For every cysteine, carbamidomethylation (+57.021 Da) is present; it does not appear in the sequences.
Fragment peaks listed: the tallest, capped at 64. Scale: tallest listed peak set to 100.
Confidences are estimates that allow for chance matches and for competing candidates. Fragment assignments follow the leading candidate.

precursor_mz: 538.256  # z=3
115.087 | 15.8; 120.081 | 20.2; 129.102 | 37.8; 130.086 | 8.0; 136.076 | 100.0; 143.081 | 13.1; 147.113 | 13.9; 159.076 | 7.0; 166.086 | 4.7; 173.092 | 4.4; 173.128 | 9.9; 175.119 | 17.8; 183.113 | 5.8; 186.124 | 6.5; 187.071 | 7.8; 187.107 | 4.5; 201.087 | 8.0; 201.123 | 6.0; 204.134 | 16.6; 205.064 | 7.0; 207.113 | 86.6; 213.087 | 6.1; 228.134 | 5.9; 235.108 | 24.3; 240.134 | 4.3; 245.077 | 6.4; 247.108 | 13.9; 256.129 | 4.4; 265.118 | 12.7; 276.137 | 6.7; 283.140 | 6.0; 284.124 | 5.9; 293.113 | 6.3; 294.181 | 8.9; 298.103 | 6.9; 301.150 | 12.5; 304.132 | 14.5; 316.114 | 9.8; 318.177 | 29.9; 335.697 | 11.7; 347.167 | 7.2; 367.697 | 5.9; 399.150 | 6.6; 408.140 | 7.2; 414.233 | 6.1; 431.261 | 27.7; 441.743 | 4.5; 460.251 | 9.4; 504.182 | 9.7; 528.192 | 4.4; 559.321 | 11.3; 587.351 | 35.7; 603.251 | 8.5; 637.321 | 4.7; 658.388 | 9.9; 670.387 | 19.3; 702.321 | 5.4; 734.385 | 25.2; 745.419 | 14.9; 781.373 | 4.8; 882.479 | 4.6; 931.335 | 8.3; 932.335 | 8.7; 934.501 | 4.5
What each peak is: 129.102 -> y(1)-18, 130.086 -> y(1)-17, 136.076 -> imm. Y, 147.113 -> y(1), 159.076 -> internal-DA-28, 173.092 -> internal-AE-28, 173.128 -> internal-TV-28, 183.113 -> internal-TV-18, 186.124 -> y(2)-18, 187.071 -> internal-DA, 187.107 -> y(2)-17, 201.087 -> internal-AE, 201.123 -> internal-TV, 204.134 -> y(2), 205.064 -> internal-M[Oxidation]G, 207.113 -> a(2), 228.134 -> internal-IN, 235.108 -> b(2), 245.077 -> internal-ED, 294.181 -> y(6)^2, 298.103 -> internal-EDA-18, 301.150 -> y(3)-17, 304.132 -> internal-VM[Oxidation]G, 316.114 -> internal-EDA, 318.177 -> y(3), 335.697 -> y(7)-64^2, 367.697 -> y(7)^2, 408.140 -> internal-YED, 414.233 -> y(4)-17, 431.261 -> y(4), 587.351 -> y(6), 670.387 -> y(7)-64, 734.385 -> y(7), 934.501 -> y(9)
Call: AYEDAETVM[Oxidation]GVINGK
Certainty: high, 99%
Mods: oxidation on M9 | Calculated mass: 1611.7450 Da | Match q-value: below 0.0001 | Source protein: 30S ribosomal protein S1 (rpsA, B6EIY0) | Protein positions: 101-115 | Organism: Aliivibrio salmonicida | Precursor neutral mass: 1611.746 Da | Residues the ladder does not order: A1-Y2, E3-E6, T7-V8, G10-V11
Probable co-eluting peptide: EYLQGGKVDFQHSVVIGDR, charge 4, m/z 537.53; its peaks: 175.119 -> y(1), 293.113 -> b(2), 347.167 -> y(3), 460.251 -> y(4), 559.321 -> y(5), 658.388 -> y(6), 745.419 -> y(7), 882.479 -> y(8)

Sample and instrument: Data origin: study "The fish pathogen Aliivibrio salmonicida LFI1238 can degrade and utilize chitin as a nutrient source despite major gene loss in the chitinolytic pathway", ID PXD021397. Source organism: Aliivibrio salmonicida LFI1238. Conditions of this sample: strain: LFI1238; medium: minimal medium with 1% beta-chitin as sole carbon source; time: mid-exponential phase. Proteins were proteolysed with trypsin. Spectra were acquired by HCD fragmentation; the instrument was Q Exactive.